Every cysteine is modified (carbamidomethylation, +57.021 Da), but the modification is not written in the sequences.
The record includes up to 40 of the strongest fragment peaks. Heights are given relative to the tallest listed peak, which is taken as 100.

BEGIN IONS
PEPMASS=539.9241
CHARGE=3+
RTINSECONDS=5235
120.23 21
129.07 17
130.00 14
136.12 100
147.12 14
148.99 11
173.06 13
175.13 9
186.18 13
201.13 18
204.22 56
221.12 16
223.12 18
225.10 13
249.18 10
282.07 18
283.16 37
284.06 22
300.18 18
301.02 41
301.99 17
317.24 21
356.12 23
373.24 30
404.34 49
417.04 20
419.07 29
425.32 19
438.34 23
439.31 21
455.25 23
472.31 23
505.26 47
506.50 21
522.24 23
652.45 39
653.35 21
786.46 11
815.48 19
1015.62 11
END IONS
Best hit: SGNNVMAEYFTSLGK 0.99
PTMs: none | Molecular formula: C70H108N18O24S | Explained intensity: 53% | Observed mass: 1616.750 Da
Interpreted peaks: {"120.23": "imm(F)", "136.12": "imm(Y)", "147.12": "y1", "186.18": "y2-H2O", "204.22": "y2", "317.24": "y3", "356.12": "b4-NH3", "373.24": "b4", "404.34": "y4", "455.25": "b5-NH3", "472.31": "b5", "505.26": "y5", "652.45": "y6", "653.35": "y6 isotope", "815.48": "y7", "1015.62": "y9"}

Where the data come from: Organism(s): Fusarium oxysporum f. sp. lycopersici 4287. Recorded for this sample: strain: 4287; extract: secreted proteins, 3 kDa cutoff concentrate, in-gel trypsin digest. Digestion of the proteins employed trypsin. Instrument: LTQ Orbitrap Elite. MS2 resolution: low (0.5 m/z tolerance).